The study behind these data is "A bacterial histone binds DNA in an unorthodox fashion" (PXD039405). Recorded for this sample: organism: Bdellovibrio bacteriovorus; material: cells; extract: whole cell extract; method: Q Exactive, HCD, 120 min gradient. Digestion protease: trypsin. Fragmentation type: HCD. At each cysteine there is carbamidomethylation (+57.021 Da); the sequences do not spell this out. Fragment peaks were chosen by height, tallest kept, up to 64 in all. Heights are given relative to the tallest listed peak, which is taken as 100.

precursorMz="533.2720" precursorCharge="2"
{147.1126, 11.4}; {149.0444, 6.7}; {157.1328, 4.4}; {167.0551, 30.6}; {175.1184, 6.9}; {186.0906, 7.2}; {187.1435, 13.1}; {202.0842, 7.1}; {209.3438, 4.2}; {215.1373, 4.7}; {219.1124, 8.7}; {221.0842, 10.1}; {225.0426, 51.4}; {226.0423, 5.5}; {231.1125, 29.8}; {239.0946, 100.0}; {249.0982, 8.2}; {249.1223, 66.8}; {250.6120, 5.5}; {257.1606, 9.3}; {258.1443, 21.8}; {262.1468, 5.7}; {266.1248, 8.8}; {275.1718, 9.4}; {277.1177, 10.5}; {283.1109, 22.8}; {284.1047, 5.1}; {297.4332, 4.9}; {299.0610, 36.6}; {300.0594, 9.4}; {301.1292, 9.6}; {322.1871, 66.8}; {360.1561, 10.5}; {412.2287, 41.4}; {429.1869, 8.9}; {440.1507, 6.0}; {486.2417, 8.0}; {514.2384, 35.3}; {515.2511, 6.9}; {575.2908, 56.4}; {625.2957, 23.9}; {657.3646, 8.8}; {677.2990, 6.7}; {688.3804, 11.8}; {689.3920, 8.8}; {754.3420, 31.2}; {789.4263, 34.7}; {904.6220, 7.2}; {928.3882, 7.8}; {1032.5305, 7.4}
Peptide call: EFTLYHQK (confident, 99%)
PTMs: none | Molecular formula: C50H72N12O14 | Calculated mass: 1064.5291 Da | Mass error: +0.3 ppm | Observed mass: 1064.529 Da
Assigned peaks: 147.11 = y1; 249.12 = a2; 257.16 = y2-H2O; 258.14 = y2-NH3; 275.17 = y2; 277.12 = b2; 360.16 = b3-H2O; 412.23 = y3; 429.19 = int(YHQ); 575.29 = y4; 688.38 = y5; 789.43 = y6